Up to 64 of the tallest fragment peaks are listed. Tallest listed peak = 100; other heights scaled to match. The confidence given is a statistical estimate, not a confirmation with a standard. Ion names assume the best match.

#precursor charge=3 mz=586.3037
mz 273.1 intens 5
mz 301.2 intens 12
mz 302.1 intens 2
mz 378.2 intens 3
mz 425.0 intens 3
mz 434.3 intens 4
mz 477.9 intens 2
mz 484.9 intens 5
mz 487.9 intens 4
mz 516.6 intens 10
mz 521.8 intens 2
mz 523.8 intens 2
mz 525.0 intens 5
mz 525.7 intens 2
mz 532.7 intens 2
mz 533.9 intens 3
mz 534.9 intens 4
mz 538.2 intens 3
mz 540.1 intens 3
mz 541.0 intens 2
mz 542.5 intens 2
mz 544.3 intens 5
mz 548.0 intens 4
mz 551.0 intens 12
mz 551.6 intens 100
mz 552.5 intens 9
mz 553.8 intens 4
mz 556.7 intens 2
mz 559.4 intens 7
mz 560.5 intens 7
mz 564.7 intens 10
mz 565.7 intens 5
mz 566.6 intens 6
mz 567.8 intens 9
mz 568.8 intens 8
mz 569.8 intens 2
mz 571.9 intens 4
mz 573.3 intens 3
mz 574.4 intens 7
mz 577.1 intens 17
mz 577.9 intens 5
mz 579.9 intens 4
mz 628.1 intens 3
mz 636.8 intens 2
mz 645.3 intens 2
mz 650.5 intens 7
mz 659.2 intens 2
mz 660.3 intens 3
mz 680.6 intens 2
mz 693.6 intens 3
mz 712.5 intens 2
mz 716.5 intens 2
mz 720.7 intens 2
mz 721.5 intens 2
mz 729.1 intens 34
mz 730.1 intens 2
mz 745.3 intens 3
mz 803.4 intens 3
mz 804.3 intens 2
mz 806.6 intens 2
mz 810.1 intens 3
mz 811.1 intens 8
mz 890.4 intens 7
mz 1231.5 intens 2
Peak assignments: 645.3 y6; 716.5 y7; 803.4 y8; 890.4 y9; 567.8 y11²⁺; 1231.5 y12; 729.1 y14²⁺; 301.2 b2; 477.9 b8²⁺; 636.8 b11²⁺; 273.1 a2; 804.3 y8+i
Top candidate: HYPKPMISSAC[Carbamidomethyl]PAVAK [0.99]
Modifications: carbamidomethylation on C11
Chemical formula: C78H125N21O21S2
Monoisotopic mass: 1755.8800 Da
Error: +5.3 ppm
Explained intensity: 20%
Residues whose order the peaks leave open: H1-Y2, P3-K4, M6-I7, P12-K16

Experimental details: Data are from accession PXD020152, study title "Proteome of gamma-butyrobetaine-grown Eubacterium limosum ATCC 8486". Species of origin: Eubacterium limosum. Conditions of this sample: strain: ATCC 8486; genome: CP019962.1; material: cells; treatment: gamma-butyrobetaine as growth substrate; dose: 50 mM; medium: defined anaerobic low salt medium. Digestion: trypsin. Acquisition was done on Orbitrap Fusion. Fragments were measured at unit resolution, so match them within 0.5 m/z.